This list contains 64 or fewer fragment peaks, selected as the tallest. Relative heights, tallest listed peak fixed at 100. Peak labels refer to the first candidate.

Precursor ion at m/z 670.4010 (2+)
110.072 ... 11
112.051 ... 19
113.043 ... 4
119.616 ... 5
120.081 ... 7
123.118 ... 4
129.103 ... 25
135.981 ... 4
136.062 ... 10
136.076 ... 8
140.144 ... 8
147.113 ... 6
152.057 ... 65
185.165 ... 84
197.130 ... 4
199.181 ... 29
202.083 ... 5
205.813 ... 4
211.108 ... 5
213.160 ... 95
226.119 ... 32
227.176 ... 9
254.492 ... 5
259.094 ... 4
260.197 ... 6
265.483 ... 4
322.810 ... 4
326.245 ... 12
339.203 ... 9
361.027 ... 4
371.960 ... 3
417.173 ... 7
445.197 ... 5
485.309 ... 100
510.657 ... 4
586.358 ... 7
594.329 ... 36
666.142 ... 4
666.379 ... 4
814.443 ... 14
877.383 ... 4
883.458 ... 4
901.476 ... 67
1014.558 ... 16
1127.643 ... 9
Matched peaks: 147.113 [y1 +K] | 260.197 [y2 +L] | 485.309 [y4 +PQ] | 586.358 [y5 +T] | 814.443 [y7 +NN] | 901.476 [y8 +S] | 1014.558 [y9 +I] | 1127.643 [y10 +I] | 213.160 [b2 +LV] | 326.245 [b3 +I] | 129.103 [y1-H2O] | 883.458 [y8-H2O] | 185.165 [a2] | 199.181 [internal-II-CO] | 202.083 [internal-SN] | 226.119 [internal-PQ] | 227.176 [internal-II] | 339.203 [internal-PQL] | 417.173 [internal-SNNT]
Putative peptide: LVIISNNTPQLK
Certainty: 99%
Mods: none; Calculated monoisotopic mass: 1338.7871 Da; Matched intensity: 69%; Cleavages seen: 8 of 11; Source protein: Large ribosomal subunit protein eL30 (A0A913XYZ0); Position in protein: 45-56; Organism: Exaiptasia diaphana; Measured neutral mass: 1338.787 Da; Stretches of unproven order: L1-V2, P9-Q10

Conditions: Sample species: Exaiptasia diaphana. Recorded for this sample: material: whole anemones; extract: TiO2 phosphopeptide enrichment after high pH fractionation. The proteins were cleaved with trypsin. These are deconvoluted peaks, so an ion of higher charge, the precursor included, can appear at its 1+ m/z.